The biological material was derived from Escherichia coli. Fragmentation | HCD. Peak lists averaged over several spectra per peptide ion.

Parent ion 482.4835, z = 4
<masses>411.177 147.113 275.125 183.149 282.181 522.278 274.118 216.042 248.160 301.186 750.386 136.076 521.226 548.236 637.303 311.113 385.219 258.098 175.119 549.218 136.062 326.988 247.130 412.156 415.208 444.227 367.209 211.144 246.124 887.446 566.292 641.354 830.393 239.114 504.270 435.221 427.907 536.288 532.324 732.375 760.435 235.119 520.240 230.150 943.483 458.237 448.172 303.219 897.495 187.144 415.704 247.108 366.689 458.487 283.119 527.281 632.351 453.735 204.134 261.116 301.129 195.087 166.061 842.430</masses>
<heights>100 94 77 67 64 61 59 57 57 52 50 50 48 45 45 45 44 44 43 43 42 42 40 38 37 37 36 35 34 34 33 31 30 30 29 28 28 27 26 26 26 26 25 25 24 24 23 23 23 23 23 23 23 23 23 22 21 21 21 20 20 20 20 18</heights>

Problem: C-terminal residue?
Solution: Residue: lysine (K).

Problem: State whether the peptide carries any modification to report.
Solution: Yes. Modification(s): phosphorylation on H4.

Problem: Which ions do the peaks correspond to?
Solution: imm(Y) at 136.076, y1 at 147.113, internal-PL-CO at 183.149, internal-PL at 211.144, y2-H2O at 230.150, internal-HT at 239.114, internal-HH-CO at 247.130, y2 at 248.160, b2-H2O at 274.118, internal-HH at 275.125, internal-PLA at 282.181, internal-YH at 301.129, y6-H2O++ at 366.689, y3-H2O at 367.209, y3 at 385.219, b3-H2O at 411.177, b3-NH3 at 412.156, y11+++ at 427.907, y7-H2O++ at 435.221, y7++ at 444.227, y4-H2O at 504.270, y4 at 522.278, y9-H2O++ at 527.281, internal-PLAIH at 532.324, y9++ at 536.288, y11-H2O++ at 632.351, y5 at 637.303, y11++ at 641.354, y6-H2O at 732.375, y6 at 750.386, y7 at 887.446

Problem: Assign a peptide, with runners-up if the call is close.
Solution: QYHH[Phospho]PLAIHLDHHTK - high, 99%

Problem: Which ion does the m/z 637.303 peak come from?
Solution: Assignment for m/z 637.303: y5, i.e. the last 5 residues (DHHTK), charge 1+.

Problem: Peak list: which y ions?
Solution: y1, y2, y3, y4, y5, y6, y7, y9 and y11.